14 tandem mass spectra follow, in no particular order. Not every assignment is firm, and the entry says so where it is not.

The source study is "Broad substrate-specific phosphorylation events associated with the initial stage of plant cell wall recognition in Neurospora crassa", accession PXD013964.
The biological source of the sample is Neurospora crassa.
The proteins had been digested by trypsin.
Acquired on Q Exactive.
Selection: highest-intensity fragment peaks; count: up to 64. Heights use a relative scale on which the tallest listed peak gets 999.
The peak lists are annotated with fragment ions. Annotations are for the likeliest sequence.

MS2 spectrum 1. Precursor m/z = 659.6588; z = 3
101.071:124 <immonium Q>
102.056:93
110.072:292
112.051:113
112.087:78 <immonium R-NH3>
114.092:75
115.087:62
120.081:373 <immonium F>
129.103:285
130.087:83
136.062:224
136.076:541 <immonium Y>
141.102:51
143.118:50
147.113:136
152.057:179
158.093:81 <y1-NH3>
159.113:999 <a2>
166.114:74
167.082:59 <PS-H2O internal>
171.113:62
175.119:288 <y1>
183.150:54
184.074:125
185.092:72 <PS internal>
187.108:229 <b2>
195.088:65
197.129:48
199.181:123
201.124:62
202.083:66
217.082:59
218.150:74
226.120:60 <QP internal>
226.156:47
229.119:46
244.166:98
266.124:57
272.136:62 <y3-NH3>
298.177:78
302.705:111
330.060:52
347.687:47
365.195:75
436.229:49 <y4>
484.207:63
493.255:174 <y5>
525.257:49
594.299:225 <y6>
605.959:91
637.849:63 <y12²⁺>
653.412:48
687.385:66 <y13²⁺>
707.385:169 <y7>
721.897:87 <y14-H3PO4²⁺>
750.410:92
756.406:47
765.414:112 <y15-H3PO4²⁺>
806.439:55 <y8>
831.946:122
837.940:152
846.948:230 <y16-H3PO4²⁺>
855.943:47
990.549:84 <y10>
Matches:
  SVYSS[Phospho]VRQPSVLTGFGGR	0.90
  SVYS[Phospho]SVRQPSVLTGFGGR	0.05
The doubt is over which residue is modified.
Modified residues: phosphorylation on S5; Chemical formula: C83H134N25O29P; Order not fixed by the main ion series: S1-V2, Y3-S5, R7-Q8, P9-S10, F15-G17

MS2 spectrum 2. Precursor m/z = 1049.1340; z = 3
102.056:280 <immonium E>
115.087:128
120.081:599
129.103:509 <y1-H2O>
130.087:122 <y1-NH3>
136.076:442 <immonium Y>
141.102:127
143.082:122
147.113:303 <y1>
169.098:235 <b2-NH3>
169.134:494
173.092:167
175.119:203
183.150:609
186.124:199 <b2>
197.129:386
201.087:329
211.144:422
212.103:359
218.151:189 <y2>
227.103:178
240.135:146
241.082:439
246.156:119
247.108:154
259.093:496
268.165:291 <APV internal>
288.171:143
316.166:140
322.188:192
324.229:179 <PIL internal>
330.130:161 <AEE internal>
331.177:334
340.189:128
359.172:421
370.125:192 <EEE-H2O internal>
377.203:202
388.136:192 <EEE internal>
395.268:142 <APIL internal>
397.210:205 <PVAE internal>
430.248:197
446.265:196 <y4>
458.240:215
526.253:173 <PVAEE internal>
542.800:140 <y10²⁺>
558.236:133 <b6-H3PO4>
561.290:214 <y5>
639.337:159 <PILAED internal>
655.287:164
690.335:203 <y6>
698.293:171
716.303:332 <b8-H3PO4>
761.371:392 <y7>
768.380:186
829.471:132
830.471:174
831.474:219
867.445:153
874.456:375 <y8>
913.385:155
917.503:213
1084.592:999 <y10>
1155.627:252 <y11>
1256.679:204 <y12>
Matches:
  GKS[Phospho]MDGSAPVAEEEEEYTAPILAEDEVAK	0.45
  GKSMDGS[Phospho]APVAEEEEEYTAPILAEDEVAK	0.45
The doubt is over which residue is modified.

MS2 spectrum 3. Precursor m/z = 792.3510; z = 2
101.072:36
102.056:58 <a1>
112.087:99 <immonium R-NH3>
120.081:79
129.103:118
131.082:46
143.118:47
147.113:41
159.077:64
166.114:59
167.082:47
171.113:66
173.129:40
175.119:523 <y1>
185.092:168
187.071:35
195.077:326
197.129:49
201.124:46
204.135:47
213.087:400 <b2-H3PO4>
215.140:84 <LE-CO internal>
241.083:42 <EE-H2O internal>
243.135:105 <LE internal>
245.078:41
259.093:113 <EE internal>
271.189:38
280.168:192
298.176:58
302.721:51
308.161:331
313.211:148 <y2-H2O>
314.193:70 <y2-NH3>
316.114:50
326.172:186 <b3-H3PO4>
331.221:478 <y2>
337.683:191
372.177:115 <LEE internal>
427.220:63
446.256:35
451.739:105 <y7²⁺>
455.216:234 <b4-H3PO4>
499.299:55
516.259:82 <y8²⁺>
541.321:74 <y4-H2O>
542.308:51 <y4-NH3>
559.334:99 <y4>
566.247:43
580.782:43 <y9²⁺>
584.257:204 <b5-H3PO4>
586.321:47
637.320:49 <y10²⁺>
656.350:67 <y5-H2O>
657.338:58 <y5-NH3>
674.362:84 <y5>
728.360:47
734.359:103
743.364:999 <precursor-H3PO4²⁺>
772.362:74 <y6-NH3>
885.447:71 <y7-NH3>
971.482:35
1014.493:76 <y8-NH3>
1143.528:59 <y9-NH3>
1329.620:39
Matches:
  [Acetyl]-ST[Phospho]LEELDDLDRR	0.80
  [Acetyl]-S[Phospho]TLEELDDLDRR	0.20
The doubt is over which residue is modified.

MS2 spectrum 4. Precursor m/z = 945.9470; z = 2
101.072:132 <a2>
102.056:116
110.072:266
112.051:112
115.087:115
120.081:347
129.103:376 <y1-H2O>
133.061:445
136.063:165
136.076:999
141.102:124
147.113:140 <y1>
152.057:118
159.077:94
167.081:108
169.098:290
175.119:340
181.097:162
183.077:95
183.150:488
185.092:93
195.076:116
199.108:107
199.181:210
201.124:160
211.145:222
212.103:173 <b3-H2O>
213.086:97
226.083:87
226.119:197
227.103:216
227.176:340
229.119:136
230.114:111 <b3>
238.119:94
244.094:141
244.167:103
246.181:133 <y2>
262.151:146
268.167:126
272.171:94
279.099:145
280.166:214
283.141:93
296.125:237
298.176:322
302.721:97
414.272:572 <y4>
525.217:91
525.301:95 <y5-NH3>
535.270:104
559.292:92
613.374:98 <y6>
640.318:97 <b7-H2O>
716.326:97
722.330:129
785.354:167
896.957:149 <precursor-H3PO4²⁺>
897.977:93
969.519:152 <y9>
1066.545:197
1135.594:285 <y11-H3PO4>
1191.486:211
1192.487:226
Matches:
  AGTPISMPS[Phospho]PMQAQPAVK	0.45
  AGTPIS[Phospho]MPSPMQAQPAVK	0.40
The doubt is over which residue is modified.

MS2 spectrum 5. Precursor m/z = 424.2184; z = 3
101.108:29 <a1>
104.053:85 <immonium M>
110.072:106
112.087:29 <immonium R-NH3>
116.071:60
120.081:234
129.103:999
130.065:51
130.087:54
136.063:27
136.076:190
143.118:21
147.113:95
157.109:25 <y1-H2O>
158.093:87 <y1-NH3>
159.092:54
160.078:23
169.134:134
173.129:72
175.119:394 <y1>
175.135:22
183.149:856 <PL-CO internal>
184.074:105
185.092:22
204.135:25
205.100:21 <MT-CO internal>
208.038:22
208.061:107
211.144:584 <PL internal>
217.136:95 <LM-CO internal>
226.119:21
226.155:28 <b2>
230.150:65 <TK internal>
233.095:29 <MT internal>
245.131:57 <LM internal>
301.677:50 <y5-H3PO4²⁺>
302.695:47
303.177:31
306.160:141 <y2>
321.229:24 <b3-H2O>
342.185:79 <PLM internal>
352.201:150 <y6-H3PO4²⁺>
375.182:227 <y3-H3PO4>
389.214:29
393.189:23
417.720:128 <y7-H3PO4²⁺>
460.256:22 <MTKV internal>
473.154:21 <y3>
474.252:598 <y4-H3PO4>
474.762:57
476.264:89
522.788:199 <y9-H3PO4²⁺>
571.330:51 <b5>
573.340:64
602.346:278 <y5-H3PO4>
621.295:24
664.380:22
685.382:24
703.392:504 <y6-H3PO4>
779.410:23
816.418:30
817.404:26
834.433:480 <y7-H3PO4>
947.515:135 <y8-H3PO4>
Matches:
  KPLMTKVS[Phospho]MR	0.99
Modified residues: phosphorylation on S8; Chemical formula: C51H96N15O16PS2; Order not fixed by the main ion series: K1-P2, L3-T5, K6-V7

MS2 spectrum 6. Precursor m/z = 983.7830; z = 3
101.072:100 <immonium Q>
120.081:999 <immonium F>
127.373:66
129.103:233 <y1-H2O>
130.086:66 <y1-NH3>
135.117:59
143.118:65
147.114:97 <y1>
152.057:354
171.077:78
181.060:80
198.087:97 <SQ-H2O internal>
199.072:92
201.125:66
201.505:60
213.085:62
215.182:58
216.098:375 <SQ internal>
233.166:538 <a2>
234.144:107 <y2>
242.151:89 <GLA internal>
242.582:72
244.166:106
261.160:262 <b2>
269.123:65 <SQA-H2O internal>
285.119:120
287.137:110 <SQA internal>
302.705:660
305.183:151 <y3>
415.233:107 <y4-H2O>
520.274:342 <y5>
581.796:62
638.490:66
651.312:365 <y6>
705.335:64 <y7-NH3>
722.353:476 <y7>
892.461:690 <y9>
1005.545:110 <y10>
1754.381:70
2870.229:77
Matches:
  LFTSGSFSSSQSQSQS[Phospho]AFIGLAMSQASK	0.30
  LFTS[Phospho]GSFSSSQSQSQSAFIGLAMSQASK	0.10
  LFTSGSFSSSQSQS[Phospho]QSAFIGLAMSQASK	0.10
  LFTSGS[Phospho]FSSSQSQSQSAFIGLAMSQASK	0.10
The doubt is over which residue is modified.

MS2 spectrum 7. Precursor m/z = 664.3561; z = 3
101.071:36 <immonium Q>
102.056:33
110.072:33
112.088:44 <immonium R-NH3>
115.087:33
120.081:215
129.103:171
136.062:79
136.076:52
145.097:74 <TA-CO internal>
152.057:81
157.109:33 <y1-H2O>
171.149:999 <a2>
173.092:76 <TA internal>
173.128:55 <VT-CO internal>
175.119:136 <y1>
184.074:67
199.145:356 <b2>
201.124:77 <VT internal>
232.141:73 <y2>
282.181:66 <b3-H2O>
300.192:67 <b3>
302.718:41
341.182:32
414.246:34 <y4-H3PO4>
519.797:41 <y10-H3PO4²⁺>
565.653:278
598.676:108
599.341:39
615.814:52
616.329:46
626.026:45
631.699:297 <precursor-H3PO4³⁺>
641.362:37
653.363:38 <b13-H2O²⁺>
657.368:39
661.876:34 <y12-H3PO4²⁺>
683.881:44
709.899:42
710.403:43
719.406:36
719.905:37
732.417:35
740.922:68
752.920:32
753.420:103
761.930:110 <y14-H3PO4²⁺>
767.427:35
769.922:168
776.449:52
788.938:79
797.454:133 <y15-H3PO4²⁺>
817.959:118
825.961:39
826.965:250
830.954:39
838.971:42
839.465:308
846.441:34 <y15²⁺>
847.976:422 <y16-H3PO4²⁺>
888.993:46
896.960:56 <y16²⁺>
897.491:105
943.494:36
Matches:
  VVTASIQRPNLSGRLS[Phospho]GR	0.65
  VVTASIQRPNLS[Phospho]GRLSGR	0.30
The doubt is over which residue is modified.

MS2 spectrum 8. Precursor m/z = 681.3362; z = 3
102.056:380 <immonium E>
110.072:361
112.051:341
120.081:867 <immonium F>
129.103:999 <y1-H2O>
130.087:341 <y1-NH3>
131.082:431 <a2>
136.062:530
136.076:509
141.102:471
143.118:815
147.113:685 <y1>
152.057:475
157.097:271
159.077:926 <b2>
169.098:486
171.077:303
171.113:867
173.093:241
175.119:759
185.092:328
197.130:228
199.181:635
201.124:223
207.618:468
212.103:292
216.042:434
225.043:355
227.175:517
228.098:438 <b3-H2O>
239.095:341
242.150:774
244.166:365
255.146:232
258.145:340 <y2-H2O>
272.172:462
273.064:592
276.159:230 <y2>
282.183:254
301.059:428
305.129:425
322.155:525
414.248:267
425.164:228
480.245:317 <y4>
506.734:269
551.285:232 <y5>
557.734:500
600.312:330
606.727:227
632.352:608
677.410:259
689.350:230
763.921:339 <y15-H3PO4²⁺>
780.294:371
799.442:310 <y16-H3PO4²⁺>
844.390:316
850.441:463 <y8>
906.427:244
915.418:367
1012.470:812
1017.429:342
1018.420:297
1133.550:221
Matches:
  TGSTAGGRPIIT[Phospho]PTTAGFEK	0.85
Modified residues: phosphorylation on T12; Chemical formula: C85H141N24O32P; Order not fixed by the main ion series: T1-G2, S3-T12, P13-T15, G17-F18

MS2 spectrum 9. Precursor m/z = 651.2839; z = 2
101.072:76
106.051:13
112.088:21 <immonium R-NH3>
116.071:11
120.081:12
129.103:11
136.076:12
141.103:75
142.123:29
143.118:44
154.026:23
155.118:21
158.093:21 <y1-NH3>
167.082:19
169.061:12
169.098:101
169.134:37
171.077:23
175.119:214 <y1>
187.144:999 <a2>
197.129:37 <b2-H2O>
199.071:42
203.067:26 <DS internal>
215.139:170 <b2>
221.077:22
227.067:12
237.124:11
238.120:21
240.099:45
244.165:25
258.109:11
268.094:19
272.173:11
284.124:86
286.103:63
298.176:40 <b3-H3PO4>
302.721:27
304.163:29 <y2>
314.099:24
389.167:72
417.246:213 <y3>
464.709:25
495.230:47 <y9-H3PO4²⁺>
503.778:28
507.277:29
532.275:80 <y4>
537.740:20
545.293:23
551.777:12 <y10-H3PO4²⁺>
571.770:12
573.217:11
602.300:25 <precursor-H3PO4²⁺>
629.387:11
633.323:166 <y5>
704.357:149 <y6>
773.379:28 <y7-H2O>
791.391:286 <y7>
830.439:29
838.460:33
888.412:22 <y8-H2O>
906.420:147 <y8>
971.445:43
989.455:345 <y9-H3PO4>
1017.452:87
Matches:
  TLT[Phospho]DSATDLER	0.99
Modified residues: phosphorylation on T3; Chemical formula: C49H85N14O25P; Order not fixed by the main ion series: T1-L2

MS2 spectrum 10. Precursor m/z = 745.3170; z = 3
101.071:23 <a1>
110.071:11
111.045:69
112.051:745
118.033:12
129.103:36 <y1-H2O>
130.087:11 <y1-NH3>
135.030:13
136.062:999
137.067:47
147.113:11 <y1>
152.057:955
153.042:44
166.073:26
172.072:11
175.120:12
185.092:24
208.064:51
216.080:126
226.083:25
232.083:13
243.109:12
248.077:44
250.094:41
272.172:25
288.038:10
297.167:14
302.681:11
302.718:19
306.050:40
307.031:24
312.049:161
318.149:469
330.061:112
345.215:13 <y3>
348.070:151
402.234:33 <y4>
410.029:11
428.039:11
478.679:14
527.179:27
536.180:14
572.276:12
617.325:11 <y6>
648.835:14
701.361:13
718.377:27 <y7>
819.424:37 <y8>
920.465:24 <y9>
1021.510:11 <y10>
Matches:
  QPS[Phospho]TS[Phospho]PAANGAATTTTTNGPTK	0.45
  QPST[Phospho]S[Phospho]PAANGAATTTTTNGPTK	0.30
  QPS[Phospho]T[Phospho]SPAANGAATTTTTNGPTK	0.05
The doubt is over which residue is modified.

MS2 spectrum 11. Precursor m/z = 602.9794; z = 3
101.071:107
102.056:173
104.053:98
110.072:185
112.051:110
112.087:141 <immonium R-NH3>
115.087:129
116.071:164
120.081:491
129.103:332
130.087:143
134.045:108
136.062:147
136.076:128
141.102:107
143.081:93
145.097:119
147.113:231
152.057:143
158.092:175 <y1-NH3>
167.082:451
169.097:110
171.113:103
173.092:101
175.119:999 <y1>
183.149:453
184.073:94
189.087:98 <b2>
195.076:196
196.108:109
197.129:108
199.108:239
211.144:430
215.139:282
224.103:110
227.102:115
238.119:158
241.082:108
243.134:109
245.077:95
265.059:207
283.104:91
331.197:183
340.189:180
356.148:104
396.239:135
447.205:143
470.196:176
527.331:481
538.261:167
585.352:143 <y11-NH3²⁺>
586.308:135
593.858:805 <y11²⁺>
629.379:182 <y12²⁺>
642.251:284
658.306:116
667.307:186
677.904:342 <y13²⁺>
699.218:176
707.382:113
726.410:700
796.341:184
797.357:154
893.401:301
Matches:
  STPS[Phospho]PAPTGPLPRPPVR	0.75
  ST[Phospho]PSPAPTGPLPRPPVR	0.10
The doubt is over which residue is modified.

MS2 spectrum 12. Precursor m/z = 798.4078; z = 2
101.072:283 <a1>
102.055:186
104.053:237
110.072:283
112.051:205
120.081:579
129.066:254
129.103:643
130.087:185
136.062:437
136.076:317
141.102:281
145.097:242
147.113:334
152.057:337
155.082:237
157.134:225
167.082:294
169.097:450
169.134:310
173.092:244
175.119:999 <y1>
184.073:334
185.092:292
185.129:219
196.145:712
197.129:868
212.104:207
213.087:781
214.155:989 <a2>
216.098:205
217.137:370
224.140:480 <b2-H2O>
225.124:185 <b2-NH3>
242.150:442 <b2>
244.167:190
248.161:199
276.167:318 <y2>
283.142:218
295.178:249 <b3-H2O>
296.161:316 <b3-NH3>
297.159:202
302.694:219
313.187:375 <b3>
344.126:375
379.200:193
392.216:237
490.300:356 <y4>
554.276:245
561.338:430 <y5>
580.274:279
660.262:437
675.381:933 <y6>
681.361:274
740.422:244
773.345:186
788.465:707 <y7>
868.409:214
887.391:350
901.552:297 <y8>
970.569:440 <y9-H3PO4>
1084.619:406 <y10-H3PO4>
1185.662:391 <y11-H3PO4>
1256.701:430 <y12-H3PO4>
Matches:
  QLATNS[Phospho]LLNATLTR	0.99
Modified residues: phosphorylation on S6; Chemical formula: C64H115N20O25P; Order not fixed by the main ion series: Q1-L2, T4-S6, T11-L12

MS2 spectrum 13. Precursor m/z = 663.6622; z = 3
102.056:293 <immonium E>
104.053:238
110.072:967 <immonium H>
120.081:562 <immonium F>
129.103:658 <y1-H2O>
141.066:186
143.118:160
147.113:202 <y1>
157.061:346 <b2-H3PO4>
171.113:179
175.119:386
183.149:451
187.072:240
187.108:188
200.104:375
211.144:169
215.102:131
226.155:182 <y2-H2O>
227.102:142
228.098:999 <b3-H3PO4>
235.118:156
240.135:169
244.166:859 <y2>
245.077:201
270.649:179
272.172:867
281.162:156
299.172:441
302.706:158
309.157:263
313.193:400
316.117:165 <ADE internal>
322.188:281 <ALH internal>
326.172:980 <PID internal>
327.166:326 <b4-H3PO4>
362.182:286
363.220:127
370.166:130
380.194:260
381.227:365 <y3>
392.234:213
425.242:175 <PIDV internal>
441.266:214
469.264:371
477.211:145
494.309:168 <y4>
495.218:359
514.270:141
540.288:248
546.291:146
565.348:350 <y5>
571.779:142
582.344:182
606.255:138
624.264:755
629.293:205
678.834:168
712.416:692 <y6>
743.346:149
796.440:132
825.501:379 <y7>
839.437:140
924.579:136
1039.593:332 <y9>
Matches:
  SS[Phospho]AVADEPIDVLFALHPK	0.75
  S[Phospho]SAVADEPIDVLFALHPK	0.25
The doubt is over which residue is modified.

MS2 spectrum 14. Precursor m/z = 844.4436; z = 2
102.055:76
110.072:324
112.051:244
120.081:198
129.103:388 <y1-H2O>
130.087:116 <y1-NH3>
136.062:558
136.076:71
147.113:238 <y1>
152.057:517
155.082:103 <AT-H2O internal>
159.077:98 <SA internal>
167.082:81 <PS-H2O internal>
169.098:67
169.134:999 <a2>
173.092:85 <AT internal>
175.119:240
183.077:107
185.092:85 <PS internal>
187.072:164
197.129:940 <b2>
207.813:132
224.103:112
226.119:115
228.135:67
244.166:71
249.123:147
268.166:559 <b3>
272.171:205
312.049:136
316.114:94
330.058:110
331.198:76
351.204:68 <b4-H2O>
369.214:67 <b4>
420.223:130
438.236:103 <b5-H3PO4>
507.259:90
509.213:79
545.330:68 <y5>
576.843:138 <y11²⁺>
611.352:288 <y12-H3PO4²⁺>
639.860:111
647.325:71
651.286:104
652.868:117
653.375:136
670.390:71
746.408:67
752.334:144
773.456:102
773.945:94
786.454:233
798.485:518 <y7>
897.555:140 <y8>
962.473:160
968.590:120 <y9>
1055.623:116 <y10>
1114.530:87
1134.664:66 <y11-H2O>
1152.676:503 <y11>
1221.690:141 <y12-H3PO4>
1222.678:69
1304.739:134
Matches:
  PVATS[Phospho]PSAVPRPTTVK	0.99
Modified residues: phosphorylation on S5; Chemical formula: C71H123N20O25P; Order not fixed by the main ion series: P1-V2, P10-R11, P12-V15